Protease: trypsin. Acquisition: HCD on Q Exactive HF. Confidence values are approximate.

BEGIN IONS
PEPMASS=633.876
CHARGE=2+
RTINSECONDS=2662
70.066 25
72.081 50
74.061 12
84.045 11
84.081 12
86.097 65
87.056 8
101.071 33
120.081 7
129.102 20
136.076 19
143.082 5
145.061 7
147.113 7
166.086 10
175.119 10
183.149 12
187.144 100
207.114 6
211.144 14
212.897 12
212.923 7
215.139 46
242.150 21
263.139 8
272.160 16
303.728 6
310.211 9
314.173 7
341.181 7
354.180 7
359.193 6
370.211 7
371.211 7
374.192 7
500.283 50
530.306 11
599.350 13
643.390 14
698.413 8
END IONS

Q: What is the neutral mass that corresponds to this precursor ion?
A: 1265.737 Da; that is (m/z − 1.00728) times 2.

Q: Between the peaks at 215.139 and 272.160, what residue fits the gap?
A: The spacing comes out at 57.021. That corresponds to glycine (G), residue mass 57.021.

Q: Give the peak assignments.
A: immonium P 70.07, immonium V 72.08, a1 74.06, immonium Q-NH3 84.05, immonium K-NH3 84.08, immonium L/I 86.10, immonium Q 101.07, y1-H2O 129.10, int(GS) 145.06, y1 147.11, int(PL-CO) 183.15, a2 187.14, int(PL) 211.14, b2 215.14, b3 272.16, int(PLV) 310.21, b4-H2O 341.18, b4 359.19, y5 500.28, y6 599.35, y7 698.41

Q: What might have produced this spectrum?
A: TLGSPLVVPAGQK
Certainty: 99%

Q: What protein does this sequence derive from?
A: NAD kinase (ppnK, A0A3F3H060), residues 193 to 205.

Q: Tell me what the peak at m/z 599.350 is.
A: Assignment for m/z 599.350: y6, i.e. the last 6 residues (VPAGQK), charge 1+.